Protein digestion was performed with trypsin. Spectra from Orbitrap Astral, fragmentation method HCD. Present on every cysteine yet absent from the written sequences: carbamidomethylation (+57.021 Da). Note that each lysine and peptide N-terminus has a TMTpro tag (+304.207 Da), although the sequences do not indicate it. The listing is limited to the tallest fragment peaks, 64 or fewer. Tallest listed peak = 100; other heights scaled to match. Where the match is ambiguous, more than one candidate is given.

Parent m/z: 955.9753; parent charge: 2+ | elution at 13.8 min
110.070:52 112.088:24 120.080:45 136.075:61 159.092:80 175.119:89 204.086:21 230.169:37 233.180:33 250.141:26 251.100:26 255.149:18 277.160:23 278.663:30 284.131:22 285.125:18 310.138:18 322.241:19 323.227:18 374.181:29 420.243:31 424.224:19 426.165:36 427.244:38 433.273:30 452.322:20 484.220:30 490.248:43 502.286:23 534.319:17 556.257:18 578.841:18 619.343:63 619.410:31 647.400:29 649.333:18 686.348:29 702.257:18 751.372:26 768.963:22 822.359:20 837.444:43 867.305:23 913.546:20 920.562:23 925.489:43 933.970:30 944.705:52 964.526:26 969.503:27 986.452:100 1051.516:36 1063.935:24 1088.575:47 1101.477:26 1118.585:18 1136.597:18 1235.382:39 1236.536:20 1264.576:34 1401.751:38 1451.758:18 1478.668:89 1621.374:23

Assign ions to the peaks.
986.452 [y6] | 175.119 [y1] | 1478.668 [y10] | 159.092 [imm(W)] | 136.075 [imm(Y)] | 120.080 [imm(F)] | 925.489 [b5] | 426.165 [int. DYF] | 619.410 [a3] | 433.273 [b1] | 647.400 [b3] | 1101.477 [y7] | 112.088 [imm(R-NH3)] | 534.319 [b2]

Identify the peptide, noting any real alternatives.
1. QTLYDYFWWER (almost certain)